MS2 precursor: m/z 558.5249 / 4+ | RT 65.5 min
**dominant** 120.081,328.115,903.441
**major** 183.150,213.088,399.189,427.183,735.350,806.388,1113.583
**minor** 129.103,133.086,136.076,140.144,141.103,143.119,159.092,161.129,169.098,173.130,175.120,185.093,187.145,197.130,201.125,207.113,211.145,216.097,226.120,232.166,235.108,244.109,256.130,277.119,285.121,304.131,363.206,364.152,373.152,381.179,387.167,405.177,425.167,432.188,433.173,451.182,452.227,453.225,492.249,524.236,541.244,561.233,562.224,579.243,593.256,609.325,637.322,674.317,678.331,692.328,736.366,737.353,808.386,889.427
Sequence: none found

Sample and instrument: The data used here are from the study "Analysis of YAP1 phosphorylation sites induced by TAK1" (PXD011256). The origin of the sample is Homo sapiens. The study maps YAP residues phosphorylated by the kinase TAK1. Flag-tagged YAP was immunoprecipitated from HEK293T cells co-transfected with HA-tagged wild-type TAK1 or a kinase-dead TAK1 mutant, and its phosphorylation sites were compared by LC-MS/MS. Experimental condition: strain: HEK293T; material: cells; genotype: Flag-YAP with HA-TAK1 kinase-dead overexpression; extract: anti-Flag immunoprecipitate (YAP). Protein digestion was performed with trypsin. MS instrument: LTQ Orbitrap Elite | fragmentation: HCD.